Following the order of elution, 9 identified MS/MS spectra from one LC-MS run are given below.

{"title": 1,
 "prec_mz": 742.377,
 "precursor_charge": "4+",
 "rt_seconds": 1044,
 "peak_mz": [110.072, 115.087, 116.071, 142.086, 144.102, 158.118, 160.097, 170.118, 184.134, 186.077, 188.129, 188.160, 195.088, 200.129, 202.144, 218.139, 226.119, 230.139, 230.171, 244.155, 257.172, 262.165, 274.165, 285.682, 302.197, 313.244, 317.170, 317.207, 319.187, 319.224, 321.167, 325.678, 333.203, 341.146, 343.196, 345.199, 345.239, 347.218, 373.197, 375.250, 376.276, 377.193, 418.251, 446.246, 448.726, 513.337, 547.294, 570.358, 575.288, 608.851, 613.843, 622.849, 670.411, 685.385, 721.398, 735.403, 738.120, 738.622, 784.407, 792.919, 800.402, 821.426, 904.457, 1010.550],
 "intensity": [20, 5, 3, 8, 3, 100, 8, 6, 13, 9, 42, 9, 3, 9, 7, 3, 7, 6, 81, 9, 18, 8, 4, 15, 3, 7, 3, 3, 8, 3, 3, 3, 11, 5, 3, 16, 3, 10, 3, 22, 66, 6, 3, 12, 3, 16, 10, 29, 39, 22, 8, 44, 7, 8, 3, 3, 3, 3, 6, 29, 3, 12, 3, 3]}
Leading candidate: (+229.16)-DTEPQSK(+229.16)PQDGPNSNNNDGHK(+229.16) - very strong
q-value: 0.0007
Labelled peaks: immonium H (110.072), int(GH) (195.088), int(PQ) (226.119), whole tag (230.171), y2(2+) (257.172), y3(2+) (285.682), int(PQD) (341.146), y4(2+) (343.196), b1 (345.199), y1 (376.276), a2 (418.251), b2 (446.246), y6-NH3(2+) (448.726), y2 (513.337), a3 (547.294), y3 (570.358), b3 (575.288), b7-H2O(2+) (613.843), b7(2+) (622.849), int(PQSK(+229.16)) (670.411), y4 (685.385), b9(2+) (735.403), precursor-NH3(4+) (738.120), b10-NH3(2+) (784.407), b10(2+) (792.919), b5 (800.402), b11(2+) (821.426)

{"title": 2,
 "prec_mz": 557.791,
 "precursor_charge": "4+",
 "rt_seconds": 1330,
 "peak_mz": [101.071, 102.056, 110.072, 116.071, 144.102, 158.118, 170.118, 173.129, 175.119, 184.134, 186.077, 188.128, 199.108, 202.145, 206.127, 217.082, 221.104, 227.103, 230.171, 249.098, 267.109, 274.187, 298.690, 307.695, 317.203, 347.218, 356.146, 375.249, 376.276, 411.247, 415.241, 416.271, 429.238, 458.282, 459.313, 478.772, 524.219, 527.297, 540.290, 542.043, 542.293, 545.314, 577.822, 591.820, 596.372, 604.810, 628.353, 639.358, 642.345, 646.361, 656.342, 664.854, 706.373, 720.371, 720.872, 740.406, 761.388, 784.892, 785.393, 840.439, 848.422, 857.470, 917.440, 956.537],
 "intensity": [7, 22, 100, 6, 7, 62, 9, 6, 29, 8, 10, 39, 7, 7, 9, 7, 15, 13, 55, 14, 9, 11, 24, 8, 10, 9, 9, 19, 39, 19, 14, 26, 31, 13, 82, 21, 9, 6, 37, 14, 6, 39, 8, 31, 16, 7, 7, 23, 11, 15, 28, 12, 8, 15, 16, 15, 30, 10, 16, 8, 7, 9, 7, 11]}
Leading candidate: (+229.16)-IDRNEVPEEQEHM(+15.99)K(+229.16) - very strong
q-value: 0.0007
Labelled peaks: immonium Q (101.071), immonium E (102.056), immonium H (110.072), whole tag (230.171), b3-H2O(2+) (298.690), b3(2+) (307.695), int(PEE) (356.146), y1 (376.276), b5(2+) (429.238), b2 (458.282), y2-CH4SO (459.313), b6(2+) (478.772), b7(2+) (527.297), b8(2+) (591.820), b3-H2O (596.372), b9(2+) (656.342), b10(2+) (720.371), b10(2+) M+1 (720.872), b11(2+) (784.892), b11(2+) M+1 (785.393), b5-NH3 (840.439), b5 (857.470), b6 (956.537)

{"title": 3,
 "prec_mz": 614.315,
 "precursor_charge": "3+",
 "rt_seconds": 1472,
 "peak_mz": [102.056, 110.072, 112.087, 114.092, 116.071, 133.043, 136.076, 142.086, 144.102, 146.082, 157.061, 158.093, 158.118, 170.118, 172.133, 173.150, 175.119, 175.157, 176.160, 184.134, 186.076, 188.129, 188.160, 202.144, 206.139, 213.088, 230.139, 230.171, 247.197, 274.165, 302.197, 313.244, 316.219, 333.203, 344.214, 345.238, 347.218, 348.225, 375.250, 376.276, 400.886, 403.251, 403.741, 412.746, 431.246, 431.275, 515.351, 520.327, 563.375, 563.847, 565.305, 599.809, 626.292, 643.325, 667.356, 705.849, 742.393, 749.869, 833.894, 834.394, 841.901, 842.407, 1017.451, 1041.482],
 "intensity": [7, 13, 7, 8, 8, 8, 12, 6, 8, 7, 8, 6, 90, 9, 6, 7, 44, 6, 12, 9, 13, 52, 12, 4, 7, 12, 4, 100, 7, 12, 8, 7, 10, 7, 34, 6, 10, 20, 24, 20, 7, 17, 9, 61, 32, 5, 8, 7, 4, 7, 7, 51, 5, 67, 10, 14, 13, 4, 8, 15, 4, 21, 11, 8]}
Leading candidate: (+229.16)-NSPDVC(+57.02)DEYK(+229.16)R - very strong
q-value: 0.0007
Labelled peaks: immonium E (102.056), immonium R-NH3 (112.087), immonium C(cam) (133.043), immonium Y (136.076), y1-NH3 (158.093), y1 (175.119), whole tag (230.171), a1 (316.219), b1 (344.214), y3(2+) (348.225), a2 (403.251), y4-H2O(2+) (403.741), y4(2+) (412.746), b2 (431.246), y2-NH3 (515.351), y7(2+) (599.809), b4 (643.325), y9(2+) (705.849), b5 (742.393), b7 (1017.451)

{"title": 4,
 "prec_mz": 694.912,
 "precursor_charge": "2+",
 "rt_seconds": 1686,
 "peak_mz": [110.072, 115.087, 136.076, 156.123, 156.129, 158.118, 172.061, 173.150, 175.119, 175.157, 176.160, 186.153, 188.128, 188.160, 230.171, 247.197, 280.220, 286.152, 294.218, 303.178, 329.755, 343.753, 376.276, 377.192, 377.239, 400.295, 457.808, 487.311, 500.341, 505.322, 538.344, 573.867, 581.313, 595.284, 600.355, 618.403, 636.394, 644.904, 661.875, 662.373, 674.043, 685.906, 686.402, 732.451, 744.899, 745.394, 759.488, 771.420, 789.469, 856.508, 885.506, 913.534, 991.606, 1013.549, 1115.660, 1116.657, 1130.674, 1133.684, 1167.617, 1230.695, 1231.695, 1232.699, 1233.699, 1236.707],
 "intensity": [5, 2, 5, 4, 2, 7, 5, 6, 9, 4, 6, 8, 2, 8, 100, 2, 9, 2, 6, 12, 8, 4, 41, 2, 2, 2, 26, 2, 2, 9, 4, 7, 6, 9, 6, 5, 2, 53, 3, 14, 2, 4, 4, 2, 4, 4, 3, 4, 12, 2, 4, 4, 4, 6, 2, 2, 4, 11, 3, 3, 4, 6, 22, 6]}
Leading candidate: (+229.16)-ANLENLEK(+229.16) - strong
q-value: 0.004
Labelled peaks: whole tag (230.171), y1 (376.276), y2-H2O (487.311), a3 (500.341), y2 (505.322), y3 (618.403), precursor-H2O(2+) (685.906), precursor-NH3(2+) (686.402), y4 (732.451), b5 (771.420), b7 (1013.549)

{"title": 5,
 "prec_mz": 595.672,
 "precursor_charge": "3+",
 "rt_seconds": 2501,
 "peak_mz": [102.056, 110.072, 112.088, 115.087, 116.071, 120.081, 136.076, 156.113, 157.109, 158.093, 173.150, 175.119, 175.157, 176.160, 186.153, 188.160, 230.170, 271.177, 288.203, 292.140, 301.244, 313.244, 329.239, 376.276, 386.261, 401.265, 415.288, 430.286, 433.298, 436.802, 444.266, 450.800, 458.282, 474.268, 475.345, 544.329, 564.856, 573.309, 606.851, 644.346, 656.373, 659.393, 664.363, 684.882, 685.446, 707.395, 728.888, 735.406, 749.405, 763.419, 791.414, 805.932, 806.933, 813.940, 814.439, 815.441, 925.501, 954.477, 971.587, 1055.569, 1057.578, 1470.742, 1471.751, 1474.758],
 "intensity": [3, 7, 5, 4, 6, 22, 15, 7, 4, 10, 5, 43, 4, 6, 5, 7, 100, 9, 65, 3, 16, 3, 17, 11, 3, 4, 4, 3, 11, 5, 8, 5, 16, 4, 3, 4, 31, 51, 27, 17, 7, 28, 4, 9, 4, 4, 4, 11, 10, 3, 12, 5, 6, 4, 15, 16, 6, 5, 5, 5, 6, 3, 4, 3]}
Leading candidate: (+229.16)-VEDAFYK(+229.16)GELR - very strong
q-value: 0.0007
Labelled peaks: immonium E (102.056), immonium R-NH3 (112.088), immonium F (120.081), immonium Y (136.076), y1-H2O (157.109), y1-NH3 (158.093), y1 (175.119), whole tag (230.170), y2-NH3 (271.177), y2 (288.203), a1 (301.244), b1 (329.239), int(K(+229.16)G) (415.288), a2 (430.286), b2 (458.282), y4 (474.268), int(K(+229.16)GE) (544.329), b3 (573.309), y8(2+) (606.851), b4 (644.346), b7(2+) (656.373), y9(2+) (664.363), b8(2+) (684.882), int(YK(+229.16)GE) (707.395), y10(2+) (728.888), b9(2+) (749.405), a5 (763.419), b5 (791.414), b6 (954.477)

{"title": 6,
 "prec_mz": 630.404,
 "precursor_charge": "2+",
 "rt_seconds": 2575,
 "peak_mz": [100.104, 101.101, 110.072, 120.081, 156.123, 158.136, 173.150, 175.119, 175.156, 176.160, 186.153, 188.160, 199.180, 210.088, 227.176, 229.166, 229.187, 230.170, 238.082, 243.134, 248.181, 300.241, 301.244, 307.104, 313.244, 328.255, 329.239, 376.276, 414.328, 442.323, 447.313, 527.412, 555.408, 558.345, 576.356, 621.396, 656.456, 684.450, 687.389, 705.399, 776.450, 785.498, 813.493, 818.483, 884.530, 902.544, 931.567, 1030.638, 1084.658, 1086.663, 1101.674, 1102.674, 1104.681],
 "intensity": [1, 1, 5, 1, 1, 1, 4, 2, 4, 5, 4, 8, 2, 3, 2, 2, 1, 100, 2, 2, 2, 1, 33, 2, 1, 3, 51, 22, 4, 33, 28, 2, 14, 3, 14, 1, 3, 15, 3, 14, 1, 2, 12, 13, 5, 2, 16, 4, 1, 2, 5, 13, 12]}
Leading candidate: (+229.16)-VLLEEAK(+229.16) - very strong
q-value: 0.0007
Labelled peaks: int(LL-CO) (199.180), int(LL) (227.176), whole tag (230.170), int(LE) (243.134), a1 (301.244), b1 (329.239), y1 (376.276), a2 (414.328), b2 (442.323), y2 (447.313), a3 (527.412), b3 (555.408), y3-H2O (558.345), y3 (576.356), precursor-H2O(2+) (621.396), a4 (656.456), b4 (684.450), y4-H2O (687.389), y4 (705.399), a5 (785.498), b5 (813.493), y5 (818.483), b6 (884.530), y6 (931.567)

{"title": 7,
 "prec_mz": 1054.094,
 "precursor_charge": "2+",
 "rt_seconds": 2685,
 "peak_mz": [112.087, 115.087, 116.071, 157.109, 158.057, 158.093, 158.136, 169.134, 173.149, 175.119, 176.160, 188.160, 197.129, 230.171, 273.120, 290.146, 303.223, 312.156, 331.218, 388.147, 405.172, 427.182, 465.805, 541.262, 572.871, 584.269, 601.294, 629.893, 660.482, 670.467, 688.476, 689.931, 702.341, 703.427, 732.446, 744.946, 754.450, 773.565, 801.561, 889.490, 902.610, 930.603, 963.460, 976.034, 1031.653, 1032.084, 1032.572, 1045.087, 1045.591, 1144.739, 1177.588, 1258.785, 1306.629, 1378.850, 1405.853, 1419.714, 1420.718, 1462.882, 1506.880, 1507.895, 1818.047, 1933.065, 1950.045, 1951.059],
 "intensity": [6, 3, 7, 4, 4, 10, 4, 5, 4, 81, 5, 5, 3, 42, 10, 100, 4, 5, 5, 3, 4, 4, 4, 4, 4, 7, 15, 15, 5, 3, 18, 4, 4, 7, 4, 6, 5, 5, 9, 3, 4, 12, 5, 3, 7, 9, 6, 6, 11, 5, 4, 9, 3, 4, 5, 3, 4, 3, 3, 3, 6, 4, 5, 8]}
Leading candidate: (+229.16)-TK(+229.16)IETLNFTPVDDR - very strong
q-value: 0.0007
Labelled peaks: immonium R-NH3 (112.087), y1-H2O (157.109), y1-NH3 (158.093), int(PV-CO) (169.134), y1 (175.119), int(PV) (197.129), whole tag (230.171), y2-NH3 (273.120), y2 (290.146), a1 (303.223), int(PVD) (312.156), b1 (331.218), y3-NH3 (388.147), y3 (405.172), int(PVDD) (427.182), y5-NH3 (584.269), y5 (601.294), b7(2+) (629.893), a2 (660.482), b2-H2O (670.467), b2 (688.476), y6 (702.341), b8(2+) (703.427), b9-H2O(2+) (744.946), a3 (773.565), b3 (801.561), a4 (902.610), b4 (930.603), y8 (963.460), b5 (1031.653), precursor-H2O(2+) (1045.087), precursor-NH3(2+) (1045.591), b6 (1144.739), y10 (1177.588), b7 (1258.785), y11 (1306.629), b8 (1405.853), y12 (1419.714), y12 M+1 (1420.718), b12 (1818.047), b13 (1933.065)

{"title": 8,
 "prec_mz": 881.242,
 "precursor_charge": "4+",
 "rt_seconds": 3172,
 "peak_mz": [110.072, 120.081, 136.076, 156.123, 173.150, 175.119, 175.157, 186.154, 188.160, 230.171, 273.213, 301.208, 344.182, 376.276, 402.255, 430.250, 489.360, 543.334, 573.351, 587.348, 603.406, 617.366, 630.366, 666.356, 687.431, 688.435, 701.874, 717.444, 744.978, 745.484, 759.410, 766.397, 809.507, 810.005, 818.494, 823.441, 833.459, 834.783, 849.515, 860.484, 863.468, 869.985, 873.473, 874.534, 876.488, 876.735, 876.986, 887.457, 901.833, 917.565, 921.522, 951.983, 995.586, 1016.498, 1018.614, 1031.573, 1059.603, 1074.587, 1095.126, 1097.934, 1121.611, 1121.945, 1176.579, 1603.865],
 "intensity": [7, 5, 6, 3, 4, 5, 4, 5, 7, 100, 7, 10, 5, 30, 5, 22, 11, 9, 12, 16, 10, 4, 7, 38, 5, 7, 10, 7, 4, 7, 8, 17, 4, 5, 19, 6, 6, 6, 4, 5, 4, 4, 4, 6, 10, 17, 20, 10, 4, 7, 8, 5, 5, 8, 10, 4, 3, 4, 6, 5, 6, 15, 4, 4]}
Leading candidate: (+229.16)-AELSEGK(+229.16)C(+57.02)AELEEELK(+229.16)TVTNNLK(+229.16) - very strong
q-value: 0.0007
Labelled peaks: whole tag (230.171), a1 (273.213), b1 (301.208), y1 (376.276), a2 (402.255), b2 (430.250), y2 (489.360), b3 (543.334), b7(2+) (587.348), y3 (603.406), b4 (630.366), y8(2+) (688.435), y4 (717.444), y9(2+) (744.978), b5 (759.410), y10(2+) (809.507), y10(2+) M+1 (810.005), y5 (818.494), precursor-H2O(4+) (876.735), precursor-NH3(4+) (876.986), y6 (917.565), y7 (1018.614), y21(3+) (1031.573), y14(2+) (1059.603), y22(3+) (1074.587), y15(2+) (1095.126)

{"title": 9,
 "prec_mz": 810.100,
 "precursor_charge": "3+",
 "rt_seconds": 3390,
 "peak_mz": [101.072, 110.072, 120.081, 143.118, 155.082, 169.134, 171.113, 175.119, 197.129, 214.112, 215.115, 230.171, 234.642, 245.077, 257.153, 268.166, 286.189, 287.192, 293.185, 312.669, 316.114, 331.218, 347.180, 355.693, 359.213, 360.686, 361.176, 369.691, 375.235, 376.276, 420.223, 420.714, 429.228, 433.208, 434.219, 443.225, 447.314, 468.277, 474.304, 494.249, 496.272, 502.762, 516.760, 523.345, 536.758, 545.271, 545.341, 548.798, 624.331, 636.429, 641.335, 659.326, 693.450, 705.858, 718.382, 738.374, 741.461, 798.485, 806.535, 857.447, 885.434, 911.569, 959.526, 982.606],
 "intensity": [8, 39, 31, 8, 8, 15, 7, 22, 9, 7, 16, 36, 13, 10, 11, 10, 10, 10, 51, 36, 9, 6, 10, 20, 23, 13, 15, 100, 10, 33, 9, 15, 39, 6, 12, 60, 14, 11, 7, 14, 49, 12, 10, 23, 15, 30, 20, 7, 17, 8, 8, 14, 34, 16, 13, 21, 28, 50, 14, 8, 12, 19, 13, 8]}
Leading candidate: (+229.16)-EHQNFFGLDEALGPVAVSLR - very strong
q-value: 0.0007
Labelled peaks: immonium Q (101.072), immonium H (110.072), immonium F (120.081), int(GL-CO) (143.118), int(GP) (155.082), int(PV-CO) (169.134), int(GL) (171.113), y1 (175.119), int(PV) (197.129), whole tag (230.171), int(DE) (245.077), int(LGP) (268.166), b3(2+) (312.669), int(DEA) (316.114), a1 (331.218), b1 (359.213), b4-H2O(2+) (360.686), b4-NH3(2+) (361.176), b4(2+) (369.691), y3 (375.235), int(FGLD) (433.208), b5-H2O(2+) (434.219), b5(2+) (443.225), a2 (468.277), y4 (474.304), b2 (496.272), b6(2+) (516.760), b7-NH3(2+) (536.758), b7(2+) (545.271), y5 (545.341), b3 (624.331), b9(2+) (659.326), b4 (738.374), y7 (741.461), y8 (798.485), a5 (857.447), b5 (885.434), y9 (911.569), y10 (982.606)

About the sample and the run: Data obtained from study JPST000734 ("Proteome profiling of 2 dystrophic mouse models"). The sample was obtained from Mus musculus. Conditions of this sample: strain: C57BL/6 background; material: tibialis anterior muscle; health: mixed: healthy and Duchenne muscular dystrophy models; time: 16 weeks of age; multiplexed genotypes: wild type, mdx, mdx52 (3 mice each); fraction: IEF fraction 55. Protease: trypsin. How were the spectra acquired? On Q Exactive, using HCD.